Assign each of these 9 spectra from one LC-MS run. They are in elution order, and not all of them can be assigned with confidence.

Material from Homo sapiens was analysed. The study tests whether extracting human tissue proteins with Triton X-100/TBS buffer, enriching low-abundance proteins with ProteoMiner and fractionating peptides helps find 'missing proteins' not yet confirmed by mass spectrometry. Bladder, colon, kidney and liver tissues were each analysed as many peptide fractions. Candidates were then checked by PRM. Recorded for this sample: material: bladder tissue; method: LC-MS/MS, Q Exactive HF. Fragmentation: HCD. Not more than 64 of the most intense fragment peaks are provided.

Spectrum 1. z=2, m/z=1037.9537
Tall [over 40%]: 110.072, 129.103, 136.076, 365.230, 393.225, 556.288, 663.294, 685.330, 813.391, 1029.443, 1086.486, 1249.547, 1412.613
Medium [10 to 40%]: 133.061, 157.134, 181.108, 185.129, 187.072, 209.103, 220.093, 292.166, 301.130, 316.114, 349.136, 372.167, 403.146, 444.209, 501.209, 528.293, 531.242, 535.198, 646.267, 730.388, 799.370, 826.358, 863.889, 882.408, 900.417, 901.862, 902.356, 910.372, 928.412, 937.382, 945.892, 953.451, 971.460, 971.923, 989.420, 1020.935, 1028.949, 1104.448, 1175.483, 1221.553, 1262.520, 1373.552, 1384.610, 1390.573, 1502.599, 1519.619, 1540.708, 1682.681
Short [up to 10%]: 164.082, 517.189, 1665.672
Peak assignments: 133.061 y1 +N, 220.093 y2 +S, 349.136 y3 +E, 535.198 y5 +GE, 663.294 y6 +K, 826.358 y7 +Y, 989.420 y8 +Y, 1104.448 y9 +D, 1175.483 y10 +A, 1262.520 y11 +S, 1390.573 y12 +Q, 1519.619 y13 +E, 1682.681 y14 +Y, 910.372 y15^2 +H, 945.892 y16^2 +A, 185.129 b2 +AI, 393.225 b4 +AH, 556.288 b5 +Y, 685.330 b6 +E, 813.391 b7 +Q, 900.417 b8 +S, 971.460 b9 +A, 1086.486 b10 +D, 1249.547 b11 +Y, 1412.613 b12 +Y, 1540.708 b13 +K, 799.370 b14^2 +G, 863.889 b15^2 +E, 928.412 b16^2 +E, 971.923 b17^2 +S, 517.189 y5-18, 646.267 y6-17, 1373.552 y12-17, 1502.599 y13-17, 1665.672 y14-17, 901.862 y15-17^2, 937.382 y16-17^2, 882.408 b8-18, 953.451 b9-18, 157.134 a2, 365.230 a4, 528.293 a5, 1221.553 a11, 1384.610 a12, 1028.949 p-18^2, 1029.443 p-17^2, 181.108 internal-AH-28, 187.072 internal-AD, 209.103 internal-AH, 292.166 internal-YK, 301.130 internal-HY, 316.114 internal-GEE, 372.167 internal-AHY, 403.146 internal-GEES, 444.209 internal-KGEE, 501.209 internal-AHYE, 110.072 H immonium, 136.076 Y immonium, 902.356 y15-17^2 M+1
Candidate: AIAHYEQSADYYKGEESN 0.99

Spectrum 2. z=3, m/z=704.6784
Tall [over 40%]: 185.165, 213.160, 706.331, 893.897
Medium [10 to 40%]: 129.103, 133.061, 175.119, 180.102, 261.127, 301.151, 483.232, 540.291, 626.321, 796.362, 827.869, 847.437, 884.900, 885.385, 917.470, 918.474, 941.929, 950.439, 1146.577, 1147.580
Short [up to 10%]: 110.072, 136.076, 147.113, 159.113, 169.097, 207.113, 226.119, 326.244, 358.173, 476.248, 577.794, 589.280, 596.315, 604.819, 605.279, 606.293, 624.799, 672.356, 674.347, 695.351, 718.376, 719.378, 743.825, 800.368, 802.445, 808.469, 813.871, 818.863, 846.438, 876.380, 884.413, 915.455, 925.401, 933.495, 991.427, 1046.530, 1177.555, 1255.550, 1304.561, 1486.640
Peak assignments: 133.061 y1 +N, 301.151 y3 +PA, 358.173 y4 +G, 991.427 y10, 1304.561 y13 +PTD, 893.897 y17^2, 950.439 y18^2 +I, 213.160 b2 +LV, 326.244 b3 +I, 808.469 b7, 884.900 y17-18^2, 885.385 y17-17^2, 941.929 y18-17^2, 185.165 a2, 169.097 internal-PA, 226.119 internal-GPA, 483.232 internal-PNRD
Candidate: LVIPNRDPTDESKDSSGPAN 0.90

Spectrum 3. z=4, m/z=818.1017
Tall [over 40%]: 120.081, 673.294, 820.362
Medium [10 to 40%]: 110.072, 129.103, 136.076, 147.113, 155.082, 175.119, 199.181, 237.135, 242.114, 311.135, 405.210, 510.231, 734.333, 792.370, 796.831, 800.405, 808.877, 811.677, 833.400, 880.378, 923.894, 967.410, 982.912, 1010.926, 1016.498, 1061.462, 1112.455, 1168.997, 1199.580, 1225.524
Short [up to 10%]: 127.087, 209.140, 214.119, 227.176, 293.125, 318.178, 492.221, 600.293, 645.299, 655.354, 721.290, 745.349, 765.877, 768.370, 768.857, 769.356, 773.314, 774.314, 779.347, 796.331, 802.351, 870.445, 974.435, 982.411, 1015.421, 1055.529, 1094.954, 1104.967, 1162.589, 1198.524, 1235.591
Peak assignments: 147.113 y1 +K, 318.178 y3 +GN, 405.210 y4 +S, 655.354 y6 +HI, 870.445 y8 +TN, 1055.529 y11 +GGA, 1199.580 y13 +GS, 600.293 y13^2, 779.347 y16^2 +NDE, 880.378 y18^2 +SD, 923.894 y19^2 +S, 967.410 y20^2 +S, 1010.926 y21^2 +S, 1104.967 y23^2 +ST, 1225.524 y26^2 +PGS, 237.135 b2 +HV, 510.231 b5 +DSA, 673.294 b6 +Y, 820.362 b7 +F, 974.435 b9 +PG, 1061.462 b10 +S, 129.103 y1-18, 492.221 b5-18, 802.351 b7-18, 209.140 a2, 645.299 a6, 792.370 a7, 127.087 internal-PG-28, 155.082 internal-PG, 242.114 internal-PGS, 110.072 H immonium, 120.081 F immonium, 136.076 Y immonium
Candidate: HVDSAYFPGSSTSSSSDNDEGSGGATNHISGNK 0.99

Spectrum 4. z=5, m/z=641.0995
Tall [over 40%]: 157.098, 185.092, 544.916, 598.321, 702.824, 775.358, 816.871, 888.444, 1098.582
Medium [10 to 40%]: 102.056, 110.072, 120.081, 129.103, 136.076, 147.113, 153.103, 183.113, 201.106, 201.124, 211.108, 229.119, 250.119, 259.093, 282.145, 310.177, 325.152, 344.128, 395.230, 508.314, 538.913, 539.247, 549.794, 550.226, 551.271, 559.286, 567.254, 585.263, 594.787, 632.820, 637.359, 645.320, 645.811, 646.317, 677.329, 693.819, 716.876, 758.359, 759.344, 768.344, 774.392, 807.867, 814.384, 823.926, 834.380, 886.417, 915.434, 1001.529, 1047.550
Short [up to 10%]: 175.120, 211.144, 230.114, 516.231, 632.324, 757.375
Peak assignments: 147.113 y1 +K, 310.177 y2 +Y, 677.329 y5 +TEH, 814.384 y6 +H, 915.434 y7 +T, 551.271 y9^2 +SV, 594.787 y10^2 +S, 702.824 y12^2 +DT, 768.344 y13^2 +M, 816.871 y14^2 +P, 544.916 y14^3, 229.119 b2 +Q[Deamidated]V, 585.263 b6, 129.103 y1-18, 693.819 y12-18^2, 759.344 y13-18^2, 807.867 y14-18^2, 211.108 b2-18, 325.152 b3-18, 567.254 b6-18, 102.056 a1, 201.124 a2, 259.093 internal-EE, 344.128 internal-PMD, 516.231 internal-KEEE, 110.072 H immonium, 136.076 Y immonium
Candidate: Q[Deamidated]VNGNAVQLKEEEEPMDTSSVTHTEHYK 0.75; or QVN[Deamidated]GNAVQLKEEEEPMDTSSVTHTEHYK 0.10; or anything else 0.15
Same sequence; the site is what is uncertain.

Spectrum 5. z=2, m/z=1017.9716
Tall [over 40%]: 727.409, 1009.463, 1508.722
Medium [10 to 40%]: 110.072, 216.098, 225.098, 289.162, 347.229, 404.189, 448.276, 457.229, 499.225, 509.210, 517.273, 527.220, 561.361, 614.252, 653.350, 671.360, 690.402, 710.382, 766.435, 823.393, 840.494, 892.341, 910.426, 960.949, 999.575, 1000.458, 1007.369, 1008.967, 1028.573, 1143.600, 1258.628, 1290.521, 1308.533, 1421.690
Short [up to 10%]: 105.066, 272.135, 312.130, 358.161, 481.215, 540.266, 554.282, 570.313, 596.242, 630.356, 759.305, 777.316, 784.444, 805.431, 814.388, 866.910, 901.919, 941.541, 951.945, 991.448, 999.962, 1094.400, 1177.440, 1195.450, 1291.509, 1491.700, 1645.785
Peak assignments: 289.162 y2 +RN, 404.189 y3 +D, 517.273 y4 +I, 630.356 y5 +L, 727.409 y6 +P, 840.494 y7 +L, 941.541 y8 +T, 1028.573 y9 +S, 1143.600 y10 +D, 1258.628 y11 +D, 1421.690 y12 +Y, 1508.722 y13 +S, 1645.785 y14 +H, 823.393 y14^2, 866.910 y15^2 +S, 910.426 y16^2 +S, 216.098 b2 +SQ, 527.220 b5 +SSH, 614.252 b6 +S, 777.316 b7 +Y, 892.341 b8 +D, 1007.369 b9 +D, 1094.400 b10 +S, 1195.450 b11 +T, 1308.533 b12 +L, 951.945 b17^2, 272.135 y2-17, 710.382 y6-17, 1491.700 y13-17, 814.388 y14-18^2, 901.919 y16-17^2, 509.210 b5-18, 596.242 b6-18, 759.305 b7-18, 1177.440 b11-18, 1290.521 b12-18, 1291.509 b12-17, 499.225 a5, 1008.967 p-18^2, 1009.463 p-17^2, 225.098 internal-SH, 312.130 internal-SSH, 110.072 H immonium
Candidate: SQSSHSYDDSTLPLIDRN 0.99

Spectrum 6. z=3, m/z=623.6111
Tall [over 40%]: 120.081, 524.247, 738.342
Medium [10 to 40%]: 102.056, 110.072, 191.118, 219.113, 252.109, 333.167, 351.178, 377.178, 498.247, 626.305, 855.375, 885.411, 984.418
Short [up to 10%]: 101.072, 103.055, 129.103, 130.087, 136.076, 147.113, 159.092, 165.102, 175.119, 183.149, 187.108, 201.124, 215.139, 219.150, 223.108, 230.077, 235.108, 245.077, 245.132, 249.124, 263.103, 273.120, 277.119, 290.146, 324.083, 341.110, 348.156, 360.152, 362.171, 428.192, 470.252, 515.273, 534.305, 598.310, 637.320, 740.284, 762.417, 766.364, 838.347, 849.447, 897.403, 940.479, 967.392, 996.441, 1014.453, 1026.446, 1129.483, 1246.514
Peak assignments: 290.146 y2 +RD, 377.178 y3 +S, 524.247 y4 +F, 738.342 y6 +DV, 885.411 y7 +F, 1014.453 y8 +E, 1129.483 y9 +D, 252.109 b2 +HN, 351.178 b3 +V, 498.247 b4 +F, 626.305 b5 +Q, 855.375 b7 +ND, 428.192 b7^2, 984.418 b8 +E, 1246.514 b10 +FD, 273.120 y2-17, 360.152 y3-17, 996.441 y8-18, 333.167 b3-18, 838.347 b7-17, 967.392 b8-17, 470.252 a4, 598.310 a5, 230.077 internal-ND, 235.108 internal-FS, 245.077 internal-DE, 249.124 internal-EF-28, 263.103 internal-FD, 277.119 internal-EF, 362.171 internal-FDV, 101.072 Q immonium, 102.056 E immonium, 110.072 H immonium, 120.081 F immonium
Candidate: HNVFQNDEFDVFSRD 0.99

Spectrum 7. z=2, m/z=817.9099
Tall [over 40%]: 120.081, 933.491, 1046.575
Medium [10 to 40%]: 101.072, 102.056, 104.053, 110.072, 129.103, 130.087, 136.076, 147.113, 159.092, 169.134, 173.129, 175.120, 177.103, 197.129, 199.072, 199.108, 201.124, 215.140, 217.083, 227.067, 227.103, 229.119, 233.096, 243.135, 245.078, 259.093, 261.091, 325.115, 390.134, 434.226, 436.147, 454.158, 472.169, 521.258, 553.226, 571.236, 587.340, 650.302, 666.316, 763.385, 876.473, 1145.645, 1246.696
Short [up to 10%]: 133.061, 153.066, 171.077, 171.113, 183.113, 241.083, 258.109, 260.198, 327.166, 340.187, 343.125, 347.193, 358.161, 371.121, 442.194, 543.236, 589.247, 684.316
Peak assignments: 147.113 y1 +K, 347.193 y3 +AE, 434.226 y4 +S, 521.258 y5 +S, 650.302 y6 +E, 763.385 y7 +L, 876.473 y8 +L, 933.491 y9 +G, 1046.575 y10 +L, 1145.645 y11 +V, 1246.696 y12 +T, 245.078 b2 +ED, 589.247 b6, 129.103 y1-18, 130.087 y1-17, 227.067 b2-18, 371.121 b4-18, 472.169 b5-18, 571.236 b6-18, 684.316 b7-18, 102.056 a1, 217.083 a2, 171.113 internal-LG, 173.129 internal-TV-28, 183.113 internal-TV-18, 201.124 internal-TV, 215.140 internal-LE-28, 243.135 internal-LE
Candidate: EDGSTVLGLLESSAEK 0.99

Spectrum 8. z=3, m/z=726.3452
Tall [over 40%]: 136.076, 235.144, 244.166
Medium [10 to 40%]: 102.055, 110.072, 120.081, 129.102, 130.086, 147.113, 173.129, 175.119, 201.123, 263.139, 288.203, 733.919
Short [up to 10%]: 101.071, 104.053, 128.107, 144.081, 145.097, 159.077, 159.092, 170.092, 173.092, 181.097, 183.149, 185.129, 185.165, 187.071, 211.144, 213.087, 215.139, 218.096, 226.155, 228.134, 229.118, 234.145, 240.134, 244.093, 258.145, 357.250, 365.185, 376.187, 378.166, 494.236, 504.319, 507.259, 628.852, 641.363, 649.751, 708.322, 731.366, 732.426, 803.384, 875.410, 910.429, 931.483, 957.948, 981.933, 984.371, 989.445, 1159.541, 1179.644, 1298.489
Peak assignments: 147.113 y1 +K, 244.166 y2 +P, 357.250 y3 +I, 504.319 y4 +F, 732.426 y6 +DI, 957.948 y16^2, 263.139 b2 +YV, 378.166 b3 +D, 129.102 y1-18, 130.086 y1-17, 226.155 y2-18, 235.144 a2, 159.077 internal-DA-28, 183.149 internal-IP-28, 187.071 internal-DA, 201.123 internal-DL-28, 211.144 internal-IP, 229.118 internal-DL, 244.093 internal-QD, 376.187 internal-DIF, 494.236 internal-DLQH, 101.071 Q immonium, 102.055 E immonium, 104.053 M immonium, 110.072 H immonium, 120.081 F immonium, 136.076 Y immonium
Candidate: YVDLQHMEDDAQDIFIPK 0.90

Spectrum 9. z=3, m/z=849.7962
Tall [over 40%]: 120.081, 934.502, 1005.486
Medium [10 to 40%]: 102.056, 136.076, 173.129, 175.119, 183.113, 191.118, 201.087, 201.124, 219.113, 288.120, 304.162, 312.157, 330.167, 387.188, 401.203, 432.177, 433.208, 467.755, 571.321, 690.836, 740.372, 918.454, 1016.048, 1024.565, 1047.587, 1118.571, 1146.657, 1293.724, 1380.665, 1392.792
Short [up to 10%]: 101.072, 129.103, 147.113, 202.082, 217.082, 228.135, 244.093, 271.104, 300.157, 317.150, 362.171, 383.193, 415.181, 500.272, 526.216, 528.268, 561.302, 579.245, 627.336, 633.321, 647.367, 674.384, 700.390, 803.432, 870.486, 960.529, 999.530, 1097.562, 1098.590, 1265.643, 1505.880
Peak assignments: 175.119 y1 +R, 700.390 y5, 934.502 y7 +PH, 467.755 y7^2, 1047.587 y8 +I, 1146.657 y9 +V, 1293.724 y10 +F, 647.367 y10^2, 1392.792 y11 +V, 1505.880 y12 +L, 960.529 y16^2, 1024.565 y17^2 +Q, 201.124 b2 +LS, 330.167 b3 +E, 401.203 b4 +A, 500.272 b5 +V, 1016.048 y17-17^2, 183.113 b2-18, 312.157 b3-18, 383.193 b4-18, 173.129 a2, 201.087 internal-EA, 217.082 internal-SE, 228.135 internal-VQ, 244.093 internal-QD, 288.120 internal-SEA, 300.157 internal-EAV, 387.188 internal-SEAV, 415.181 internal-DADL, 101.072 Q immonium, 102.056 E immonium, 120.081 F immonium
Candidate: LSEAVQDADLLVFVIPHQFIHR 0.99